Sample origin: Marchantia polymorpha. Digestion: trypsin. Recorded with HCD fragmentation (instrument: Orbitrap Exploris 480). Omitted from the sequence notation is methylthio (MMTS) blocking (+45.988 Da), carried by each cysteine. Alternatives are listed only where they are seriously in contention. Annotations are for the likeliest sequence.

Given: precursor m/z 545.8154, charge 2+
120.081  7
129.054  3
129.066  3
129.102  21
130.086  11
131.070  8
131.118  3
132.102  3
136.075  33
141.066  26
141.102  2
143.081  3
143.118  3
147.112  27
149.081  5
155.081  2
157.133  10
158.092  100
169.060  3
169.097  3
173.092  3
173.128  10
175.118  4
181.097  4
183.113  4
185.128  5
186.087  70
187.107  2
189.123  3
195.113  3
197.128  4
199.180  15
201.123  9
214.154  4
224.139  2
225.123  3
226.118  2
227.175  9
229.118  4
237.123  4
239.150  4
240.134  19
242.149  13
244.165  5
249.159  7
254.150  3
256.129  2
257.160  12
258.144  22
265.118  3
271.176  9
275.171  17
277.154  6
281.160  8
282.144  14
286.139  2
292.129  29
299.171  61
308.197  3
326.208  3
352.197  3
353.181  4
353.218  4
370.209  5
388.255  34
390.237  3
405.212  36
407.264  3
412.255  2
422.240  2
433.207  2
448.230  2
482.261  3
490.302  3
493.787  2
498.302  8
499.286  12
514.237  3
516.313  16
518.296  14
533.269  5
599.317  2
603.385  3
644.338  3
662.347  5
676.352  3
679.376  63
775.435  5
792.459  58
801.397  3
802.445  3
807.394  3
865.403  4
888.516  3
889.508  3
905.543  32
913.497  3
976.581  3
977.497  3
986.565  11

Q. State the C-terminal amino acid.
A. The residue is lysine (K).

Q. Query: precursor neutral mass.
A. Take the m/z, subtract 1.00728, multiply what remains by 2, and you get 1089.616 Da.

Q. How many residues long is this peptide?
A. Its length is 9 residues.

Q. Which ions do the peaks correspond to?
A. [(147.112, "y1 +K"), (275.171, "y2 +Q"), (388.255, "y3 +L"), (516.313, "y4 +Q"), (679.376, "y5 +Y"), (792.459, "y6 +L"), (905.543, "y7 +L"), (976.581, "y8 +A"), (186.087, "b2 +NA"), (299.171, "b3 +L"), (412.255, "b4 +L"), (129.102, "y1-H2O"), (130.086, "y1-NH3"), (257.160, "y2-H2O"), (258.144, "y2-NH3"), (498.302, "y4-H2O"), (499.286, "y4-NH3"), (662.347, "y5-NH3"), (775.435, "y6-NH3"), (888.516, "y7-NH3"), (169.060, "b2-NH3"), (281.160, "b3-H2O"), (282.144, "b3-NH3"), (158.092, "a2"), (271.176, "a3"), (157.133, "int. AL-CO"), (185.128, "int. AL"), (199.180, "int. LL-CO"), (214.154, "int. QL-CO"), (227.175, "int. LL"), (242.149, "int. QL"), (249.159, "int. LY-CO"), (277.154, "int. LY"), (292.129, "int. YQ"), (370.209, "int. QLQ"), (390.237, "int. LLY"), (405.212, "int. LYQ"), (518.296, "int. LLYQ"), (533.269, "int. YQLQ"), (136.075, "imm. Y")]

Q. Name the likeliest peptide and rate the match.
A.
#1 NALLYQLQK (99%)

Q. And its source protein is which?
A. Uncharacterized protein (AXG93_3818s1270, A0A176VGT0), residues 388 to 396.

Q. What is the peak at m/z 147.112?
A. At m/z 147.112: y1, corresponding to the last residue (K), charge 1+.

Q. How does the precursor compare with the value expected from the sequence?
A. We calculate m/z 545.8164, so the error is -1.8 ppm.

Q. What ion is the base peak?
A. At m/z 158.092: a2, corresponding to the first 2 residues (NA), charge 1+, minus CO.